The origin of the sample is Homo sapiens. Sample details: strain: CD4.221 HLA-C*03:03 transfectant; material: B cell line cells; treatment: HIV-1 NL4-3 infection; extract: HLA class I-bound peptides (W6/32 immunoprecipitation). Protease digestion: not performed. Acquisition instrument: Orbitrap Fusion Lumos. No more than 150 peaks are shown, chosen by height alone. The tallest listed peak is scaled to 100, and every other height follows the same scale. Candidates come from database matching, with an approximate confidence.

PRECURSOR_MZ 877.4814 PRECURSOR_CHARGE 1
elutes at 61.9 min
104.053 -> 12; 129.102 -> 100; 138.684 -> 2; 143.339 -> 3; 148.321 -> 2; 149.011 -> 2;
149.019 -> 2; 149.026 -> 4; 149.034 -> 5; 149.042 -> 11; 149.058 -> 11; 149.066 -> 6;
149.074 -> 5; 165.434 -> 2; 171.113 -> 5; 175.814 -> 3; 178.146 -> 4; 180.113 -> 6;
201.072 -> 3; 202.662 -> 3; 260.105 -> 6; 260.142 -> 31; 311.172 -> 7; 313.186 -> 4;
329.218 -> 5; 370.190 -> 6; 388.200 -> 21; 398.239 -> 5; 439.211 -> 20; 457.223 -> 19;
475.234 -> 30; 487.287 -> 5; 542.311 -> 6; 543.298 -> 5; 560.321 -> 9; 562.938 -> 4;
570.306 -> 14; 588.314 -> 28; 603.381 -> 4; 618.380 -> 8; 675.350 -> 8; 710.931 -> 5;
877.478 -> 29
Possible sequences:
1. GAMKSLSAL [confident]
Mods: none
Calculated monoisotopic mass: 876.4739 Da
Matched intensity: 41%
From protein: Probable E3 ubiquitin-protein ligase HERC1 (HERC1, Q15751)
Protein positions: 2514-2522
Protein's organism: Homo sapiens
Observed mass: 876.474 Da
Order not fixed by the main ion series: G1-M3, A8-L9
Fragment matches: b5 at 475.234; p at 877.478; b6 at 588.314; b4 at 388.200; b5-H2O at 457.223; b6-H2O at 570.306; imm M at 104.053; a6 at 560.321; b7 at 675.350; y6 at 618.380; b3 at 260.105; b4-H2O at 370.190; internal KSL at 329.218